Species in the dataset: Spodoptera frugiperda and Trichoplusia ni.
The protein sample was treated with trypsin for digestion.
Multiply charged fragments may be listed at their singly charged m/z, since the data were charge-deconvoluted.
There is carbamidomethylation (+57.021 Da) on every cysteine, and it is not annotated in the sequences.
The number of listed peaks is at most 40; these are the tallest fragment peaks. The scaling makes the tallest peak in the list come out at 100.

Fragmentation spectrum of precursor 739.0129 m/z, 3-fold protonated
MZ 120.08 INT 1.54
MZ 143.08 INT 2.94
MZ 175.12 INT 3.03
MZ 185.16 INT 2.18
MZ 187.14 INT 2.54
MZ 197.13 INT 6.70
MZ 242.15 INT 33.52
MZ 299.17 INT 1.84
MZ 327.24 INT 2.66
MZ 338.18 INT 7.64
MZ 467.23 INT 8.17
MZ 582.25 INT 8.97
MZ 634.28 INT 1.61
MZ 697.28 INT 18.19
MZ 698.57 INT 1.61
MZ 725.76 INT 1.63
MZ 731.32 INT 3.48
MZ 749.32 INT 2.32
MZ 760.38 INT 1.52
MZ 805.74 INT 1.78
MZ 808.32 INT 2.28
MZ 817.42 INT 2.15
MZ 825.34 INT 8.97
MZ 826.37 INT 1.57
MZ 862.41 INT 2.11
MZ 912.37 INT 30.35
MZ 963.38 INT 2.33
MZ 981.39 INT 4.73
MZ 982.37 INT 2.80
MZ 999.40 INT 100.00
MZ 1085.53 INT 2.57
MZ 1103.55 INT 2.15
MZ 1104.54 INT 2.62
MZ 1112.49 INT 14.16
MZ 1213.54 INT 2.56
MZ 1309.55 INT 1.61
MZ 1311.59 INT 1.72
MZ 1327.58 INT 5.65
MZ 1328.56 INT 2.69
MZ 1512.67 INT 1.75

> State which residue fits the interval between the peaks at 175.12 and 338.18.
The residue mass of tyrosine (Y) is 163.06, which matches the gap of 163.06.

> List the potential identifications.
AAVIGGFSGGANTLSSQDDEYR
Conf.: 99%

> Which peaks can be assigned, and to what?
y8	999.40
b3	242.15
y7	912.37
y5	697.28
y9	1112.49
y4	582.25
y6	825.34
y3	467.23
y2	338.18
y11	1327.58
y8-H2O	981.39
y1	175.12
b2	143.08
y8-NH3	982.37
b13-H2O	1085.53
y10	1213.54
y6-NH3	808.32
b13	1103.55
b10	817.42
y14	1512.67
y11-H2O	1309.55
imm. F	120.08

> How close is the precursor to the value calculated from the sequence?
The calculated m/z equals 739.0136; accordingly, the error equals -0.9 ppm.

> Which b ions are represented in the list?
b2, b3, b10 and b13.

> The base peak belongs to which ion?
The signal at m/z 999.40 corresponds to y8, namely the last 8 residues (SSQDDEYR), charge 1+.